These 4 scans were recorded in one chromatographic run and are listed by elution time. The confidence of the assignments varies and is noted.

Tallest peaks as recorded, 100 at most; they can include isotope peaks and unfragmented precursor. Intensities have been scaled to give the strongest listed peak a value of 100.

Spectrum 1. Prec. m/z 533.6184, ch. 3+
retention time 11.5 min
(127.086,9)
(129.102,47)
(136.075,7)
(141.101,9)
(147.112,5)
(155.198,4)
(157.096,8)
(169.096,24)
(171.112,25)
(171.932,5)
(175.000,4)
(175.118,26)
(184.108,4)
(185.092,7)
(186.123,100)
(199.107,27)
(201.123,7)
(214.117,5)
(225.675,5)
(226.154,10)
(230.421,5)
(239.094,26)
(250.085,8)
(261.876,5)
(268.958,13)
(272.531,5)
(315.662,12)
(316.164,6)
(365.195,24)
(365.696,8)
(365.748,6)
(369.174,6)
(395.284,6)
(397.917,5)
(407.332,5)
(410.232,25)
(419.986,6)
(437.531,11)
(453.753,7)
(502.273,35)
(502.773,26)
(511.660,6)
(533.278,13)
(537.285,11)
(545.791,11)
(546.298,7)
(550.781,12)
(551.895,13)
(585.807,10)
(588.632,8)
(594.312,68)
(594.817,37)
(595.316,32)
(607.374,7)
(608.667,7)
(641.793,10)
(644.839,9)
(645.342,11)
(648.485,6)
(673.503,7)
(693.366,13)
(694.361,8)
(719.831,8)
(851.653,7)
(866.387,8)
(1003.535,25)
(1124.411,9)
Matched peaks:
y1 +R	175.12
y4 +PQH	537.29
y6 2+ +PK[Carbamidomethyl]	410.23
y7 2+ +S	453.75
y8 +P	1003.54
y8 2+	502.27
y9 2+ +S	545.79
y10 2+ +P	594.31
y11 2+ +T	644.84
b2 +NV	214.12
b7	693.37
y10-NH3 2+	585.81
a2	186.12
int. PS-CO	157.10
int. PT-CO	171.11
int. PS	185.09
int. PT	199.11
int. PSPS	369.17
int. PK[Carbamidomethyl]PQH	645.34
y8 2+ isotope	502.77
y9 2+ isotope	546.30
y10 2+ isotope	594.82
y10 2+ 2nd isotope	595.32
ID: NVPTPSPSPK[Carbamidomethyl]PQHR
Confidence: 55%
Also possible: NVPTPSPSPKPQH[Carbamidomethyl]R (15%)
These differ only in where the modification sits.

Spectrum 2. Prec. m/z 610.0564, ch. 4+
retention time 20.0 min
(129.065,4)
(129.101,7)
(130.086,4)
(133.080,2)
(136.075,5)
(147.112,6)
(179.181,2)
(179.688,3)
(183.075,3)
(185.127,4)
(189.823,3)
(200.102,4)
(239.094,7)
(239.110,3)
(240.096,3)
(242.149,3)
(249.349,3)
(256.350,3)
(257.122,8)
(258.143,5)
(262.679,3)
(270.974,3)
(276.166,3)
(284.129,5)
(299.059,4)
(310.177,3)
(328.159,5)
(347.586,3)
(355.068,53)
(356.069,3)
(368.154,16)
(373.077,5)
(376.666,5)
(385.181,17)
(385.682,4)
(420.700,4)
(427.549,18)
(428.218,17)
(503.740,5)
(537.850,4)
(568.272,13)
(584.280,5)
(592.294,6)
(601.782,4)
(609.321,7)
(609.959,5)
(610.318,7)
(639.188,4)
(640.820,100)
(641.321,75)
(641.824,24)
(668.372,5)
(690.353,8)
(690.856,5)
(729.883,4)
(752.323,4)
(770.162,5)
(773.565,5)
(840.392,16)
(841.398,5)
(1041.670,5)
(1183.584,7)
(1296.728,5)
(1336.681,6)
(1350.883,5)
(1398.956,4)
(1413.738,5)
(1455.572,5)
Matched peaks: none made
ID: none found

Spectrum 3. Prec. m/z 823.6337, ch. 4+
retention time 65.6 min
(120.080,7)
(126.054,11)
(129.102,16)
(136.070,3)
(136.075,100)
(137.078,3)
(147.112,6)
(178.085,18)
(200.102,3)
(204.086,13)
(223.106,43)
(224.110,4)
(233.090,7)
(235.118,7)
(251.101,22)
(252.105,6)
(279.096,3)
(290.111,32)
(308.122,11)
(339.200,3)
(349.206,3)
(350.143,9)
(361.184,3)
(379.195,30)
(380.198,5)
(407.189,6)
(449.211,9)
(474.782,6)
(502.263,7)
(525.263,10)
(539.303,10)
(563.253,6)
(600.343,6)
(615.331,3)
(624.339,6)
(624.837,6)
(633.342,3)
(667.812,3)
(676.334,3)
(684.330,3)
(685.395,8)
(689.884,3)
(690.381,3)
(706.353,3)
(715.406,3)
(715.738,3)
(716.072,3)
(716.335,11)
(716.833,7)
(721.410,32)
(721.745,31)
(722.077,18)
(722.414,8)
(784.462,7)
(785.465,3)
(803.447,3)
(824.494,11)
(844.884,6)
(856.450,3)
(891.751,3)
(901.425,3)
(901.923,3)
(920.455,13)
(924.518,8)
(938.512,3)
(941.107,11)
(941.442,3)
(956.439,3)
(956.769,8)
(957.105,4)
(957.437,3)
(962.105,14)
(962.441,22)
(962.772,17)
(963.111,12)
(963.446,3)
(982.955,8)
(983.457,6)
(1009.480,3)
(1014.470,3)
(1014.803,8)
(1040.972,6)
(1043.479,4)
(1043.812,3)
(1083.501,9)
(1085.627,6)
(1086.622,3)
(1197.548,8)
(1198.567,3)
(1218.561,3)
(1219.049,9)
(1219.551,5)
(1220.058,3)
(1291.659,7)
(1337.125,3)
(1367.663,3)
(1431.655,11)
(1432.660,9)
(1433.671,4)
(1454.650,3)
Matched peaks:
y1 +K	147.11
y9	1083.50
y10 +N	1197.55
y11 2+ +H	667.81
y12 +P	1431.66
y12 2+	716.34
y14 2+ +EQ	844.88
y15 2+ +I	901.43
y16 2+ +Y	982.96
y20 2+	1218.56
y24 3+	962.11
b2 +YS	251.10
b3 +G	308.12
b4 +V	407.19
y1-H2O	129.10
y8-CH4SO	856.45
y12-CH4SO	1367.66
y12-CH4SO 2+	684.33
b2-H2O	233.09
b3-H2O	290.11
a2	223.11
a4	379.20
int. PH	235.12
int. HN	252.11
int. DY	279.10
int. PDH	350.14
int. VPDH	449.21
int. PDHVN	563.25
int. PDHVNL	676.33
immonium Y	136.08
immonium Y isotope	137.08
a2 isotope	224.11
a4 isotope	380.20
y12 2+ isotope	716.83
y15 2+ isotope	901.92
y24 3+ isotope	962.44
y24 3+ 2nd isotope	962.77
y24 3+ 3rd isotope	963.11
y16 2+ isotope	983.46
y12 isotope	1432.66
y12 2nd isotope	1433.67
ID: YSGVPDHVNLEDYIEQPHNYPTM[Oxidation]QNSVK as its M+1 isotope
Confidence: 85%
Monoisotopic mass: 3289.4986 Da | Intensity explained: 56% | Backbone bonds with an ion: 12 of 27 | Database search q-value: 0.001

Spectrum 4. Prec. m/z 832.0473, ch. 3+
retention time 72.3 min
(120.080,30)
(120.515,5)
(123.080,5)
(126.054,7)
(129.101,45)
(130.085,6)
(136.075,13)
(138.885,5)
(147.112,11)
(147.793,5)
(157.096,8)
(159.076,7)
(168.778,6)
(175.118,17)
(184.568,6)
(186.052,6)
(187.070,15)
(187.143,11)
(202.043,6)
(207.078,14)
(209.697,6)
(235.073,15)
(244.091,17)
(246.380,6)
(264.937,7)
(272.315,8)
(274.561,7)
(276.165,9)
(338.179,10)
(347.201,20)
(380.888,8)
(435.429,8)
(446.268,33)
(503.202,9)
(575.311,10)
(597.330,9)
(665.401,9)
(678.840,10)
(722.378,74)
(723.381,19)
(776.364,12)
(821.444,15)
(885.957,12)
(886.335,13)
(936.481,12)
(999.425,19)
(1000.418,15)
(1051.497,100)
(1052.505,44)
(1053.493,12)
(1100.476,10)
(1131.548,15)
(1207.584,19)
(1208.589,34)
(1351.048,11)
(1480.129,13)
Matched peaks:
y1 +R	175.12
y2 +T	276.17
y3 +A	347.20
y4 +V	446.27
y5 +E	575.31
y6 +F	722.38
y7 +V	821.44
y8 +D	936.48
y9 +D	1051.50
y11 +GV	1207.58
b7	886.34
b8 +L	999.43
b9 +T	1100.48
int. GV-CO	129.10
int. GV	157.10
int. SA	159.08
int. GE	187.07
int. GEG	244.09
immonium F	120.08
immonium Y	136.08
y6 isotope	723.38
y9 isotope	1052.51
y11 isotope	1208.59
ID: KYM[Oxidation]EC[Carbamidomethyl]SALTGEGVDDVFEVATR as its M+1 isotope
Confidence: 99%
Monoisotopic mass: 2492.1199 Da | Intensity explained: 66% | Backbone bonds with an ion: 13 of 21 | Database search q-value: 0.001

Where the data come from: Sampled organism(s): Saccharomyces cerevisiae. The sample: strain: BY4742 derivative; material: purified oligosaccharyltransferase complex; genotype: OST3 complex only (ost6 deletion, OST3 overexpression, OST4-1D4 tag); extract: tryptic peptides, EndoH deglycosylated. Enzymatic digestion was performed using trypsin. Acquisition details: instrument Q Exactive, fragmentation HCD.